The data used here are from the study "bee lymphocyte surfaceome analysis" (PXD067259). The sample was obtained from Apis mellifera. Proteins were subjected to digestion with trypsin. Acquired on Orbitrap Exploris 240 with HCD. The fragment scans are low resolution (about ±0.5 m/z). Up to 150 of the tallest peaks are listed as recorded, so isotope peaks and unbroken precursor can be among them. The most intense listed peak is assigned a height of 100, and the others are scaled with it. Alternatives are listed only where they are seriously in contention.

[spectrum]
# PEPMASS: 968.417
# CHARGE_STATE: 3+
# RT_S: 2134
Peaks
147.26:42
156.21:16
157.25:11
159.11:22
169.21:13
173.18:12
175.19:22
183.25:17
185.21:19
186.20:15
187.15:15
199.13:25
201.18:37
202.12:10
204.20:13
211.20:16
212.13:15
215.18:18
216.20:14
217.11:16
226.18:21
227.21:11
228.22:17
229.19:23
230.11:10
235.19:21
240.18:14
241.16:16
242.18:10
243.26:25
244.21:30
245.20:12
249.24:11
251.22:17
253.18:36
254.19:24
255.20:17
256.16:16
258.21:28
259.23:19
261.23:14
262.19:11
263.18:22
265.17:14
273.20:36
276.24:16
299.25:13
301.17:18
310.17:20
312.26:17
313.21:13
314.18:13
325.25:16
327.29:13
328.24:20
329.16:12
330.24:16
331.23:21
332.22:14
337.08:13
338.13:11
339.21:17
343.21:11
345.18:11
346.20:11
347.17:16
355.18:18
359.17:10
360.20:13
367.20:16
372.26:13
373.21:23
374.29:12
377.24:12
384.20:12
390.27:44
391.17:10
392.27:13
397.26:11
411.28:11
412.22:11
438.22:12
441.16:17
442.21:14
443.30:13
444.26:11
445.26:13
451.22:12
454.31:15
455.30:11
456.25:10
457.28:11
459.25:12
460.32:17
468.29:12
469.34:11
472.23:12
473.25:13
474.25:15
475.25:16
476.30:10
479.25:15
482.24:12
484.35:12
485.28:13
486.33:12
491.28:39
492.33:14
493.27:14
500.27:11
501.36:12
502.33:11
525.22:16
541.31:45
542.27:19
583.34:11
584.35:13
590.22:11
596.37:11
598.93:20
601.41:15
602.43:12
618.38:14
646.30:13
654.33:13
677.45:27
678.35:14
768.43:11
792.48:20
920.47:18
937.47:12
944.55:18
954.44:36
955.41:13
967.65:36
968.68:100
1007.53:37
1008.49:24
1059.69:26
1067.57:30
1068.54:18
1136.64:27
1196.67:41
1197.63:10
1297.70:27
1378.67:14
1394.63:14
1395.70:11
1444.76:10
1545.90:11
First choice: NWGTHNDEIEESLNQESQDWTNEK
P(correct): 0.99
Other contenders: nothing close
PTMs: none
Molecular formula: C121H175N35O49
Calculated monoisotopic mass: 2902.2278 Da
Intensity explained: 24%
Cleavages seen: 16 of 23
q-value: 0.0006
Organism: Apis mellifera
Neutral mass: 2902.229 Da
Specificity: one end was not made by the enzyme
Peaks accounted for:
* 147.26 = y1
* 276.24 = y2
* 390.27 = y3
* 491.28 = y4
* 677.45 = y5
* 792.48 = y6
* 920.47 = y7
* 1007.53 = y8
* 1136.64 = y9
* 1378.67 = y11
* 301.17 = b2
* 459.25 = b4
* 596.37 = b5
* 954.44 = b8
* 1067.57 = b9
* 1196.67 = b10
* 598.93 = b10++
* 937.47 = b8-NH3
* 273.20 = a2
* 330.24 = a3
* 159.11 = Imm-W
* 391.17 = y3 isotope
* 492.33 = y4 isotope
* 678.35 = y5 isotope
* 955.41 = b8 isotope
* 1008.49 = y8 isotope
* 1068.54 = b9 isotope
* 1197.63 = b10 isotope